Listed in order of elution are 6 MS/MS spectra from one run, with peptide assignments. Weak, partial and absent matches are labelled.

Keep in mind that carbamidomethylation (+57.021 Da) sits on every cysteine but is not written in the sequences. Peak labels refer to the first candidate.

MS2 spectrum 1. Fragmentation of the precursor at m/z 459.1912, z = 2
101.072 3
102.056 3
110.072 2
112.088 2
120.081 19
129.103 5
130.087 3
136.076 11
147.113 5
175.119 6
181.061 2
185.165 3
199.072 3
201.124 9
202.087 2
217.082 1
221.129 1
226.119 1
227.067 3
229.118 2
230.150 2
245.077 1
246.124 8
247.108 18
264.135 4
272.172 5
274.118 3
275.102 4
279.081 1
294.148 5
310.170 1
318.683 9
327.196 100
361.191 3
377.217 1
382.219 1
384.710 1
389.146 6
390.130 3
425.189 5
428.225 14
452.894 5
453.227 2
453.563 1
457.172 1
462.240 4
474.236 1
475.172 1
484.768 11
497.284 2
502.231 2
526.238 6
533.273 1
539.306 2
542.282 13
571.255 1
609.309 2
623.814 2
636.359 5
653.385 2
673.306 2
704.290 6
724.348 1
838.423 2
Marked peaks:
147.113	y1 +K
294.148	y2 +M[+15.9949]
425.189	y3 +M
526.238	y4 +T
673.306	y5 +F
245.077	b2 +ED
129.103	y1-H2O
130.087	y1-NH3
230.150	y2-CH4SO
361.191	y3-CH4SO
462.240	y4-CH4SO
609.309	y5-CH4SO
227.067	b2-H2O
102.056	a1
217.082	a2
120.081	F immonium
Candidate: EDFTMM[+15.9949]K
ID confidence: 85%

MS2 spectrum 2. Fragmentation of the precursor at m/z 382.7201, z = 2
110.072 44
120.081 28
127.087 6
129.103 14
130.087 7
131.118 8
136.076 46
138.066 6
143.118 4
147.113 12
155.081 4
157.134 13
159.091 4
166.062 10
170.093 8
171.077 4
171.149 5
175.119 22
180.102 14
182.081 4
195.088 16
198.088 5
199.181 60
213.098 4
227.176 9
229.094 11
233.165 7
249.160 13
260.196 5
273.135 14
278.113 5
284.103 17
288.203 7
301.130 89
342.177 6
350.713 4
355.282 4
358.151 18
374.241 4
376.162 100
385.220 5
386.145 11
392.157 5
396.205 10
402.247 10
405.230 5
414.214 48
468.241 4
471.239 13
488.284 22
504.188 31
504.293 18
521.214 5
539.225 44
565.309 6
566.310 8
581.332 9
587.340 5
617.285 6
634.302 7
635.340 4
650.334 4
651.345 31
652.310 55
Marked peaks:
147.113	y1 +K
468.241	y4 +GTY
565.309	y5 +P
129.103	y1-H2O
130.087	y1-NH3
136.076	Y immonium
Candidate: AKPGTYK
ID confidence: 90%

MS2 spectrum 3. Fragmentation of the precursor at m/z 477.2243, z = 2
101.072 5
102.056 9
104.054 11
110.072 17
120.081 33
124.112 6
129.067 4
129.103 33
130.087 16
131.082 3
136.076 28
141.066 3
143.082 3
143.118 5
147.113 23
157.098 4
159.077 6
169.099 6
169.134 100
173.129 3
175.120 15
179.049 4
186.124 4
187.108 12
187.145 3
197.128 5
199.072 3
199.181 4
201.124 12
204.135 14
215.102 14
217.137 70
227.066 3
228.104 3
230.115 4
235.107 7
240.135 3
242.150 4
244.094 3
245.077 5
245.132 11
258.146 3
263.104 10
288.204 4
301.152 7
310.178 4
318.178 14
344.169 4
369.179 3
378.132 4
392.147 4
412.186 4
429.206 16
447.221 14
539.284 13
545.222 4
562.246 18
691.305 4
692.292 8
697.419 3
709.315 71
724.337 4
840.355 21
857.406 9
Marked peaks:
147.113	y1 +K
204.135	y2 +G
318.178	y3 +N
447.221	y4 +E
562.246	y5 +D
709.315	y6 +F
840.355	y7 +M
245.132	b2 +LM
129.103	y1-H2O
130.087	y1-NH3
186.124	y2-H2O
187.108	y2-NH3
301.152	y3-NH3
429.206	y4-H2O
545.222	y5-NH3
691.305	y6-H2O
692.292	y6-NH3
217.137	a2
227.066	int(DE-H2O)
235.107	int(FD-CO)
244.094	int(EN)
245.077	int(DE)
263.104	int(FD)
392.147	int(FDE)
102.056	E immonium
104.054	M immonium
120.081	F immonium
Candidate: LMFDENGK
ID confidence: 99%

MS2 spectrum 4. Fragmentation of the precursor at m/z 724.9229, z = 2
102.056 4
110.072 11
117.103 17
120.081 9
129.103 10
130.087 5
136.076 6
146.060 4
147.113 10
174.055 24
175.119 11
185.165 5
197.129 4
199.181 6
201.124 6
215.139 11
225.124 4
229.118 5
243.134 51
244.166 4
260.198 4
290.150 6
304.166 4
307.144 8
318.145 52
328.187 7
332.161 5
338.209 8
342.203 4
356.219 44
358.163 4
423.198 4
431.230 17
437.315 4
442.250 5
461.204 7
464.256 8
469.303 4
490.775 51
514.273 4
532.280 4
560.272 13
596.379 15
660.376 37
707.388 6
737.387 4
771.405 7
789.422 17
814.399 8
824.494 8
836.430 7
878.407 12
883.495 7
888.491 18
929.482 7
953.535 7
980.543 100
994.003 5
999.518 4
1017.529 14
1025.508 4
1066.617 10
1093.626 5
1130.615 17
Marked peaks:
147.113	y1 +K
244.166	y2 +P
883.495	y9
442.250	y9++
980.543	y10 +P
490.775	y10++
1093.626	y11 +I
243.134	b2 +EL
356.219	b3 +L
469.303	b4 +I
129.103	y1-H2O
130.087	y1-NH3
225.124	b2-H2O
338.209	b3-H2O
102.056	a1
215.139	a2
437.315	int(LLIP)
Candidate: ELLIPPAVTSPSPK
ID confidence: 90%

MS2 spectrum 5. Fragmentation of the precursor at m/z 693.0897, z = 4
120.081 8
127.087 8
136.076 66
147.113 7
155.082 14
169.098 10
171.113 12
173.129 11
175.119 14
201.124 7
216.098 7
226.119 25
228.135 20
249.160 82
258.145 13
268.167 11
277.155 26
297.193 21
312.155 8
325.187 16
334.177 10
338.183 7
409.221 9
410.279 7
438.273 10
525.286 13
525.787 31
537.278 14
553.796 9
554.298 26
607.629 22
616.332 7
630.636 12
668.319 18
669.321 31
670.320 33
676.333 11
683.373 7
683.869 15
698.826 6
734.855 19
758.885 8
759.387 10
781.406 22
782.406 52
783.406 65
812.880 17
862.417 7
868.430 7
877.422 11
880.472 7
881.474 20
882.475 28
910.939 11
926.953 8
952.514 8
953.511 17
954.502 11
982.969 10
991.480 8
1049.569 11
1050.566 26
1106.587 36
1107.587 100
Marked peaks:
147.113	y1 +K
734.855	y12++
877.422	y15++ +DGL
926.953	y16++ +V
991.480	y17++ +E
258.145	y2-NH3
982.969	y17-NH3++
226.119	b3-H2O
120.081	F immonium
Candidate: SGVSGIVGMEVDGLPFHNTHAEM[+15.9949]IQK
ID confidence: 60%

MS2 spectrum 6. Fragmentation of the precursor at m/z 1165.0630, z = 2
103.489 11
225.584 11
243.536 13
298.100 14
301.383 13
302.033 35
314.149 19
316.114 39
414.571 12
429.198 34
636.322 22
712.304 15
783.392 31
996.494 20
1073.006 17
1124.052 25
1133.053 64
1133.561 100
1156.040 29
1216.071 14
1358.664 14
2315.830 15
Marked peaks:
636.322	y6
783.392	y7 +F
996.494	y9 +NV
316.114	b3 +[+42.0106]-GSE
429.198	b4 +L
298.100	b3-H2O
Candidate: [+42.0106]-GSELETAM[+15.9949]ETLINVFHAHSGK
ID confidence: 90%

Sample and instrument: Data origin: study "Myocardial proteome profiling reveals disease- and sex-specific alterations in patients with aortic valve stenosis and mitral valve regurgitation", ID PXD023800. Organism: Homo sapiens. SDS lysis, bead homogenisation, SP3 clean-up, trypsin/LysC digestion, StageTips; pooled peptide reference; nanoLC C18 200-min gradient; Q Exactive HF-X Top20 DDA (reference) or Orbitrap Fusion (individual samples); label-free. Recorded for this sample: run type: pooled QC; method: Q Exactive HF-X, label-free data-dependent acquisition, unfractionated. Peptides were produced with trypsin as the protease. How were the ions fragmented? By HCD.